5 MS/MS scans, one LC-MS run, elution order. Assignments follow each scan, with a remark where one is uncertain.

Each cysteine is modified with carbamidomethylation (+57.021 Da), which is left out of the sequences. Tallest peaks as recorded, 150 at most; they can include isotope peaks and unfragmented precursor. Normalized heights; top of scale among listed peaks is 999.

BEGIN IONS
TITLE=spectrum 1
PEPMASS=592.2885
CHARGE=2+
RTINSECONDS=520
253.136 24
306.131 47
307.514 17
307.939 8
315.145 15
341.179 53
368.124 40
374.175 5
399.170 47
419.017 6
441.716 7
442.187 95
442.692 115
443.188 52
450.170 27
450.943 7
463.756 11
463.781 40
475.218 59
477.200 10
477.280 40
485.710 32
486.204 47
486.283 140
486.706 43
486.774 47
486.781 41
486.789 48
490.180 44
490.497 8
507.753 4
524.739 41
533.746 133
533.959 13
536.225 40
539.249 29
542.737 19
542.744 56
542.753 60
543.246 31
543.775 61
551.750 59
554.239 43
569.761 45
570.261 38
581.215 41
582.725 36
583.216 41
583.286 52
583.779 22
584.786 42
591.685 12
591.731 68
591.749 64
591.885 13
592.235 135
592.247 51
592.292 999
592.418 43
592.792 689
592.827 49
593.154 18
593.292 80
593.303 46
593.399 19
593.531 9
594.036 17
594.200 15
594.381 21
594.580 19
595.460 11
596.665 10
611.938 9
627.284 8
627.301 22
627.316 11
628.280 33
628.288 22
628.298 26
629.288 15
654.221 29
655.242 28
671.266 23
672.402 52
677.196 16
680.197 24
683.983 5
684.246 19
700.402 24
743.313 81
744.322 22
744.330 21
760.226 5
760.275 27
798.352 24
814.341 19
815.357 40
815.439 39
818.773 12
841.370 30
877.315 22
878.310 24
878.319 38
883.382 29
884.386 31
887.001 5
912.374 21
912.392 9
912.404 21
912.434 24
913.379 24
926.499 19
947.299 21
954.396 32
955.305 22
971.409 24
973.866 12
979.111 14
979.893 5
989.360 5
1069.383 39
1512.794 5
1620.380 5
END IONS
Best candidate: no confident match

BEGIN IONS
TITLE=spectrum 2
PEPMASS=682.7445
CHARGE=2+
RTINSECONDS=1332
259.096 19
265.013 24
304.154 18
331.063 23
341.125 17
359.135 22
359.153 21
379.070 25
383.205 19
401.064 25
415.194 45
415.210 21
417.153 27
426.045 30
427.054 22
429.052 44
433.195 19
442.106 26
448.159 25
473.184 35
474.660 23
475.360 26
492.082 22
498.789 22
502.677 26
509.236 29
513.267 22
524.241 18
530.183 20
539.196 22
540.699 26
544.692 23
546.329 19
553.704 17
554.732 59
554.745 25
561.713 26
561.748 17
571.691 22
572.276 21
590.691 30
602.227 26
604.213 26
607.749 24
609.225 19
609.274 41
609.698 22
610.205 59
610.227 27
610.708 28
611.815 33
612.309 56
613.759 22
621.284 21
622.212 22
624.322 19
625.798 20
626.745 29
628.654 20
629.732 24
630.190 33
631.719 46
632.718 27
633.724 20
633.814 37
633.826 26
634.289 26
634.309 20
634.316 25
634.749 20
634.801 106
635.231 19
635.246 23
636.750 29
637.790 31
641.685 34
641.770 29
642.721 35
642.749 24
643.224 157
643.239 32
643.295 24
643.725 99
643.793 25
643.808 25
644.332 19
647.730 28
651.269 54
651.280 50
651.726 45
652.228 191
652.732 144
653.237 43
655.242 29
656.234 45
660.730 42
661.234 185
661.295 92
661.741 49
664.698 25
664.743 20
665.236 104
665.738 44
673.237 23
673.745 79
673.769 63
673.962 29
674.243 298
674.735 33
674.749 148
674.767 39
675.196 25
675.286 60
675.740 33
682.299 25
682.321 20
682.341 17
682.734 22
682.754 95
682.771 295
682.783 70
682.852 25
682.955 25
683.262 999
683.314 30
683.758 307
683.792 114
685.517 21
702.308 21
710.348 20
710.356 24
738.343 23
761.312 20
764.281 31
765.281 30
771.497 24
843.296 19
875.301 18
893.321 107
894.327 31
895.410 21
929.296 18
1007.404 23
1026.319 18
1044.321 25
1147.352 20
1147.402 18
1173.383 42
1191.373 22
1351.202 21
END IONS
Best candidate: no reliable match

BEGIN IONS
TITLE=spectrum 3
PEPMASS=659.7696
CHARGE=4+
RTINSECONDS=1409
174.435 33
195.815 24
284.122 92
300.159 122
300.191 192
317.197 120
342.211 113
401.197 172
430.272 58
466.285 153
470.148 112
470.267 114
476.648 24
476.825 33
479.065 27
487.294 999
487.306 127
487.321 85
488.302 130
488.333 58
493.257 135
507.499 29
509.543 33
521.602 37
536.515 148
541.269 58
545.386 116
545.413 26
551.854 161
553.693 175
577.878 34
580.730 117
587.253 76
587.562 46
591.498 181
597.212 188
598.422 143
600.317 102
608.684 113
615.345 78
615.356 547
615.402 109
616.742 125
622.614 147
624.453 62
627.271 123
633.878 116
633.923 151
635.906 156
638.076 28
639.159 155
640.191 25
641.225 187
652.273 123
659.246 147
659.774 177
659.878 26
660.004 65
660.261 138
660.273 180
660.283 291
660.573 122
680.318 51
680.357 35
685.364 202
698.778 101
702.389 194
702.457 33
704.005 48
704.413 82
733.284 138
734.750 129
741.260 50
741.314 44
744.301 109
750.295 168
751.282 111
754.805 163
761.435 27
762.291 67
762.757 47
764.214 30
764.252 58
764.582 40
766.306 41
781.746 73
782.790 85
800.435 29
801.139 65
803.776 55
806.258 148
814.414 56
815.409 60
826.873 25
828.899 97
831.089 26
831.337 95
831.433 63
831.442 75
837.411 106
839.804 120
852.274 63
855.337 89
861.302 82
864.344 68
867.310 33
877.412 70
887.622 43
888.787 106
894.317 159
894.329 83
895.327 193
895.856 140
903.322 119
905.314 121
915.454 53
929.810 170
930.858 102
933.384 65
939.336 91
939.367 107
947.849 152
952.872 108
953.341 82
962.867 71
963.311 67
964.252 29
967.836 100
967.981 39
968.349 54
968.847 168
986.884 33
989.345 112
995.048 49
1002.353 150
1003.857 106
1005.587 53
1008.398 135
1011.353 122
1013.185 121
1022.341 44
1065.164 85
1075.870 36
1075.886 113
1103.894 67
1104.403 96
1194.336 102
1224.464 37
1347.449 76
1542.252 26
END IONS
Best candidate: no confident match

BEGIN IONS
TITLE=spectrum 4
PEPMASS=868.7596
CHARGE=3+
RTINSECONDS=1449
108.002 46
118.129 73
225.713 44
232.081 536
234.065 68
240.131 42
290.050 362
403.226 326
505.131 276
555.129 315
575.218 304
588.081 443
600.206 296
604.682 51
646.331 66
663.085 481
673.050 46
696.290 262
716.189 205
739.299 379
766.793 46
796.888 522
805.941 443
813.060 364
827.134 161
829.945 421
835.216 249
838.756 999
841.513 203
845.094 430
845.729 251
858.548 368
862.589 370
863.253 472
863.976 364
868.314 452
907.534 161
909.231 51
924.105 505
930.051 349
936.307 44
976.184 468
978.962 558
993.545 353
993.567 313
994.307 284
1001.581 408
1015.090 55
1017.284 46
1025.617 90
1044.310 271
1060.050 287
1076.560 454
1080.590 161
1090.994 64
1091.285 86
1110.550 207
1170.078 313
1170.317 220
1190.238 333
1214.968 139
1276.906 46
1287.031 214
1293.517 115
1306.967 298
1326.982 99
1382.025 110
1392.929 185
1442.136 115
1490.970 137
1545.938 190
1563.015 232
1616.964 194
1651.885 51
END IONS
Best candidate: no reliable match

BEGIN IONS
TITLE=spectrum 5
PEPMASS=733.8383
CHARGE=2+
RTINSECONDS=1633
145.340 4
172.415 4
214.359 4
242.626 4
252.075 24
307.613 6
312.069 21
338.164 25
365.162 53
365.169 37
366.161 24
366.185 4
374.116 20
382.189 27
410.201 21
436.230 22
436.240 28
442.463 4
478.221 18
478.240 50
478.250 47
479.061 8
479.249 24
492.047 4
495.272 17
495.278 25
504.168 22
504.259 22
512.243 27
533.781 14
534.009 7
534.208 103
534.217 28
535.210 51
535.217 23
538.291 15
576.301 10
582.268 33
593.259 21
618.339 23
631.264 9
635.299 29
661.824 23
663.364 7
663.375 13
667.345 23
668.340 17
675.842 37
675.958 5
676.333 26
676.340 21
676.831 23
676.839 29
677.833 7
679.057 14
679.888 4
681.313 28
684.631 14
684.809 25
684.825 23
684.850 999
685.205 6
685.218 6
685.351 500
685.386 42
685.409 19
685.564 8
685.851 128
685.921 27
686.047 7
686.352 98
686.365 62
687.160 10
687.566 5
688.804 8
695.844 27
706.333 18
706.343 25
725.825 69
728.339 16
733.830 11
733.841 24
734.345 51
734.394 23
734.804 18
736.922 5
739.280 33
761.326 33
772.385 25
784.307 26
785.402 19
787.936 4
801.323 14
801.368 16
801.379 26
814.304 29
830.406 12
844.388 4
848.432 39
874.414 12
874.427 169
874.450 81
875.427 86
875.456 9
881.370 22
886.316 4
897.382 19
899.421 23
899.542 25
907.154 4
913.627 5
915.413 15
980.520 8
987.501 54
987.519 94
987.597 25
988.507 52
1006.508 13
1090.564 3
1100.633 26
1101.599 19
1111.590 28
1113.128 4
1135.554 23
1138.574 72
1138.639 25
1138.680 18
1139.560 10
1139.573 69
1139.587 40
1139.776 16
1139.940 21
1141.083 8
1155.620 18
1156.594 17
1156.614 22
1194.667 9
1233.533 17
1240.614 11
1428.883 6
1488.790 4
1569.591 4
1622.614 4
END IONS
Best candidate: no reliable match

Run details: The biological material was derived from Homo sapiens. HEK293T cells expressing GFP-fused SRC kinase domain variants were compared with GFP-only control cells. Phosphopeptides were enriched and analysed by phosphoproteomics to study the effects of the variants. Recorded for this sample: strain: HEK293T; material: cell lysate; extract: TiO2 phosphopeptide enrichment. The enzyme used for digestion was trypsin.